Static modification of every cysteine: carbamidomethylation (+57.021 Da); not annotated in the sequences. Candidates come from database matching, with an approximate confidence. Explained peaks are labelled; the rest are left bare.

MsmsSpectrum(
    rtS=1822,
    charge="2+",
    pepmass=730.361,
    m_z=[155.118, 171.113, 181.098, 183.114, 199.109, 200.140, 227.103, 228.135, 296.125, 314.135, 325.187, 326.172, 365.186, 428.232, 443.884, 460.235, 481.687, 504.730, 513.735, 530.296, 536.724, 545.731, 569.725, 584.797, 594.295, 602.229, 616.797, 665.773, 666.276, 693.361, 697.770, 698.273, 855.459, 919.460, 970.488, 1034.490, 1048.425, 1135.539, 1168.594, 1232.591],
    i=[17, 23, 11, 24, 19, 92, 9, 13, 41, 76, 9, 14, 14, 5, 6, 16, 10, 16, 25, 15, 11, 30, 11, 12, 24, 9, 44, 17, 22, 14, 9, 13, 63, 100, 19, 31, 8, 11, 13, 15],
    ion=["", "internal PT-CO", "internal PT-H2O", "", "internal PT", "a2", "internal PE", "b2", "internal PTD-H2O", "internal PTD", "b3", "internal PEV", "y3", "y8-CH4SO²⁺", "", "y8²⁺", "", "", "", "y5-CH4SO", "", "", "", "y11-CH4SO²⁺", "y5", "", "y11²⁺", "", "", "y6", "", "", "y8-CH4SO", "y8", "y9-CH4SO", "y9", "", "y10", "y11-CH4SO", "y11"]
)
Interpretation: NLPTDPEVTQAM[Oxidation]K (prob. 0.99)
Elemental formula: C61H102N16O23S
Share of listed intensity explained: 75%
Stretches of unproven order: N1-L2, P6-E7, T9-Q10, A11-K13

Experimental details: Taxon: Homo sapiens. Spectra were acquired by HCD fragmentation.